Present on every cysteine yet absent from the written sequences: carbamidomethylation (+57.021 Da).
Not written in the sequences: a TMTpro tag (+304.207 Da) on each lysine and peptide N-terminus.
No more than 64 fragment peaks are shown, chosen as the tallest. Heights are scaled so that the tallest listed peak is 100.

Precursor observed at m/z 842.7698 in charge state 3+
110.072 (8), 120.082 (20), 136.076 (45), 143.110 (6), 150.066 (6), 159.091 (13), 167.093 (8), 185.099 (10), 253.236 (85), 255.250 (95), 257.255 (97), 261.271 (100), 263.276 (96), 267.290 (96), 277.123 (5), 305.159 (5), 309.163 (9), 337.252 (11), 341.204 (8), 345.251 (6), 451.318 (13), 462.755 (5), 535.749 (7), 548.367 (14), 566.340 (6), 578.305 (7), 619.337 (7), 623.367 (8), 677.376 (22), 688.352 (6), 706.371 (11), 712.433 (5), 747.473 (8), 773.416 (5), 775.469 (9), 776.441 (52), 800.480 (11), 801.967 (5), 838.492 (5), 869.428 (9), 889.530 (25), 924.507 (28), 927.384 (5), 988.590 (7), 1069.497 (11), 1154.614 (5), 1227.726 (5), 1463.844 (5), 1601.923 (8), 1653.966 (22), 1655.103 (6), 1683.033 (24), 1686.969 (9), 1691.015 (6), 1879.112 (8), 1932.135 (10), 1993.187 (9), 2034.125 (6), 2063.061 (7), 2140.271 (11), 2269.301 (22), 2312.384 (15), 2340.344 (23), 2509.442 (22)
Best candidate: NEASYMSILGMTPGFGDK - highly likely
Mods: only the fixed ones
Precursor mass error: +3.3 ppm
Marked peaks: 120.08 [imm(F)], 136.08 [imm(Y)], 451.32 [y1], 462.76 [y6^2], 566.34 [y2], 619.34 [b3], 623.37 [y3], 688.35 [b4-H2O], 706.37 [b4], 869.43 [b5], 924.51 [y6], 1069.50 [b7-H2O]

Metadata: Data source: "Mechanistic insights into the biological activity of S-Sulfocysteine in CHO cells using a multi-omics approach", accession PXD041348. Taxon: Cricetulus griseus. The sample: run type: fraction series; strain: CHO-K1 GS; material: cells; extract: tryptic peptides, high pH reversed-phase fraction; fraction: fraction 4. Protease used: trypsin. The instrument in this experiment was timsTOF Pro.